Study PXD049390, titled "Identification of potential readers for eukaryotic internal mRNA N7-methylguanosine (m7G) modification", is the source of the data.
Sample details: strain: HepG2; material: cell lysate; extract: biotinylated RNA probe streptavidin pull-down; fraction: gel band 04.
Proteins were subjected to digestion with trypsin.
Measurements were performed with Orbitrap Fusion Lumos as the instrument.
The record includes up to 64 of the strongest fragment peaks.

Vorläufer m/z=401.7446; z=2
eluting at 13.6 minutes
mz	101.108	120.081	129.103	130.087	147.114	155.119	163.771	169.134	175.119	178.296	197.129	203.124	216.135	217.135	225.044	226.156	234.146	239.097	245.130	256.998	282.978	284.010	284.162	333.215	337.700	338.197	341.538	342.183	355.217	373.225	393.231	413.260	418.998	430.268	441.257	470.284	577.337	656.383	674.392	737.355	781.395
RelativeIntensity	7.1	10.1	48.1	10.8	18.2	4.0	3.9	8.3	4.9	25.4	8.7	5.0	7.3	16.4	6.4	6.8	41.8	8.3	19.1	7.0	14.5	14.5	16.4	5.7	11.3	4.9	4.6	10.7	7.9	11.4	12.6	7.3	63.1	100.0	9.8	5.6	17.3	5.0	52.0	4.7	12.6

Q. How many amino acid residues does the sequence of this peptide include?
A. 7 residues long.

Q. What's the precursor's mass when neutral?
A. 801.475 Da, the result of (m/z minus 1.00728) times 2.

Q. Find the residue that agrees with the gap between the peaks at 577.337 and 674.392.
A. Gap 97.055: proline (P), residue mass 97.053.

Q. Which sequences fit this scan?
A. KPFPVSK (high)

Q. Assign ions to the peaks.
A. 101.108 [a(1)] | 120.081 [imm. F] | 129.103 [y(1)-H2O] | 130.087 [y(1)-NH3] | 147.114 [y(1)] | 169.134 [PV-CO internal] | 197.129 [PV internal] | 216.135 [y(2)-H2O] | 217.135 [PF-CO internal] | 226.156 [b(2)] | 234.146 [y(2)] | 245.130 [PF internal] | 284.162 [PVS internal] | 333.215 [y(3)] | 337.700 [y(6)²⁺] | 342.183 [PFP internal] | 355.217 [b(3)-H2O] | 373.225 [b(3)] | 393.231 [parent-NH3²⁺] | 430.268 [y(4)] | 470.284 [b(4)] | 577.337 [y(5)] | 656.383 [b(6)] | 674.392 [y(6)]

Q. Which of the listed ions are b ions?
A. b2, b3, b4 and b6.

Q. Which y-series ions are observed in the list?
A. y1, y2, y3, y4, y5 and y6.

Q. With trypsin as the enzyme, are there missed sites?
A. No, none.